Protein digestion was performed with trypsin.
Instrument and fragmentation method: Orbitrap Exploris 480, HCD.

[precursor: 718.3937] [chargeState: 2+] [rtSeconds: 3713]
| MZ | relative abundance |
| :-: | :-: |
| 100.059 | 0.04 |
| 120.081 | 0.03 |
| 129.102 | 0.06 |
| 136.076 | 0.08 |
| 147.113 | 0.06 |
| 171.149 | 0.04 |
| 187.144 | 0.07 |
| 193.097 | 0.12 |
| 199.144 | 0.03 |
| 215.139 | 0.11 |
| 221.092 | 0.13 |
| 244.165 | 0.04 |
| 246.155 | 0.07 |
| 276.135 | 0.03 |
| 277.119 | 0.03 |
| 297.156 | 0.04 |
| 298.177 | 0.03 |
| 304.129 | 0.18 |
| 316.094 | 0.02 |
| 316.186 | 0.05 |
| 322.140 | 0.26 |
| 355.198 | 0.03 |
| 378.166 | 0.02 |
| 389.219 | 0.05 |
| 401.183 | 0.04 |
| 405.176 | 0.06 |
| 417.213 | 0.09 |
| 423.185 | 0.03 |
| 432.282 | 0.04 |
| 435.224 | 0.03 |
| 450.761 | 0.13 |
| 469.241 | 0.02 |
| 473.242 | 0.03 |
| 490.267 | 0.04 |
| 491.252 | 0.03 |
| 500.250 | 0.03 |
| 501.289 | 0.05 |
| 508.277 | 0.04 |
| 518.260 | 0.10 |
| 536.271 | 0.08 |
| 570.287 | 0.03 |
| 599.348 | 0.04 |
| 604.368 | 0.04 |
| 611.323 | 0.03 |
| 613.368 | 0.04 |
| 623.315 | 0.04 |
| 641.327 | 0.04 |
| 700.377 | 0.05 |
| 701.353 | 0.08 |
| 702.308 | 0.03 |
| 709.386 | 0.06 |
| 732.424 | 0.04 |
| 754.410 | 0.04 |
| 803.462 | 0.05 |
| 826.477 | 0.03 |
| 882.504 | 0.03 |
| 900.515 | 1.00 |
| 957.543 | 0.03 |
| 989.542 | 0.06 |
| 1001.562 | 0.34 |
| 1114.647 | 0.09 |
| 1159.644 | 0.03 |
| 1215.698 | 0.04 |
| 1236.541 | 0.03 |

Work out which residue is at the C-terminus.
Residue: lysine (K).

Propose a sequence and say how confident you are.
GYTLTPAQTATALK - very strong, 99%

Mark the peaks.
m/z 129.102: y1-H2O
m/z 136.076: imm(Y)
m/z 147.113: y1
m/z 187.144: TL-CO internal
m/z 193.097: a2
m/z 215.139: TL internal
m/z 221.092: b2
m/z 297.156: PAQ internal
m/z 298.177: TLT-H2O internal
m/z 304.129: b3-H2O
m/z 316.186: TLT internal
m/z 322.140: b3
m/z 417.213: b4-H2O
m/z 432.282: y4
m/z 435.224: b4
m/z 450.761: y9++
m/z 469.241: PAQTA internal
m/z 501.289: y10++
m/z 508.277: a5
m/z 518.260: b5-H2O
m/z 536.271: b5
m/z 570.287: PAQTAT internal
m/z 599.348: y12-H2O++
m/z 604.368: y6
m/z 709.386: prec-H2O++
m/z 732.424: y7
m/z 803.462: y8
m/z 882.504: y9-H2O
m/z 900.515: y9
m/z 1001.562: y10
m/z 1114.647: y11
m/z 1215.698: y12